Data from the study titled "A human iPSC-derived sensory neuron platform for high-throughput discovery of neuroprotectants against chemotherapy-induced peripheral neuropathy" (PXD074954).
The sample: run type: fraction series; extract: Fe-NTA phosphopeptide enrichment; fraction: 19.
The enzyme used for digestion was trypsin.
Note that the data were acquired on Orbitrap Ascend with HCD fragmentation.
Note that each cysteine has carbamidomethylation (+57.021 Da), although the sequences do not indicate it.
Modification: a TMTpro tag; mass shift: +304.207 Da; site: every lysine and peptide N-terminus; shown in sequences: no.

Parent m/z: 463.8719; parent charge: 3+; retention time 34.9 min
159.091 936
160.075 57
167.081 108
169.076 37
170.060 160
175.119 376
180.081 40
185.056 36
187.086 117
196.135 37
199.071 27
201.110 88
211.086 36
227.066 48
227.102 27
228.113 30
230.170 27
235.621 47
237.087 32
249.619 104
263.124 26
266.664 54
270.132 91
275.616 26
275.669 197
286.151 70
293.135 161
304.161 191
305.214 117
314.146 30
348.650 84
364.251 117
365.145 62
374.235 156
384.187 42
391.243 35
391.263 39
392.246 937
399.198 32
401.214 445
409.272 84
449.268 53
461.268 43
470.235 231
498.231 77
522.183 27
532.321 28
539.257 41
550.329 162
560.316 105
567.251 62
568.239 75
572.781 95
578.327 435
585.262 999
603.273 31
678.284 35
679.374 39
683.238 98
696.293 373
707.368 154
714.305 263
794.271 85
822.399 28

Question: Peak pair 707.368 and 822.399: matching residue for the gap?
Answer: Here the gap is 115.031, a match for aspartate (D) with its residue mass of 115.027.

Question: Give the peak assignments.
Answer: W immonium (159.091), y1 (175.119), y3++ (201.110), PE internal (227.102), y4-H3PO4++ (235.621), y2-H2O (286.151), y5-H3PO4++ (293.135), y2 (304.161), whole tag (305.214), a1 (364.251), y3-NH3 (384.187), b1 (392.246), y3 (401.214), y4-H3PO4 (470.235), a2 (550.329), b2-H2O (560.316), b2 (578.327), y5-H3PO4 (585.262), a3 (679.374), y5 (683.238), b3 (707.368), y6-H3PO4 (714.305), y6-H2O (794.271), b4 (822.399)

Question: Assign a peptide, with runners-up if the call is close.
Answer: {"SWEDS(+79.97)PER": "very high"}

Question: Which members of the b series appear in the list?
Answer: b1, b2, b3 and b4.

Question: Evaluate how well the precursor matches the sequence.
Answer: The calculated m/z is 463.8717, so the error is +0.3 ppm.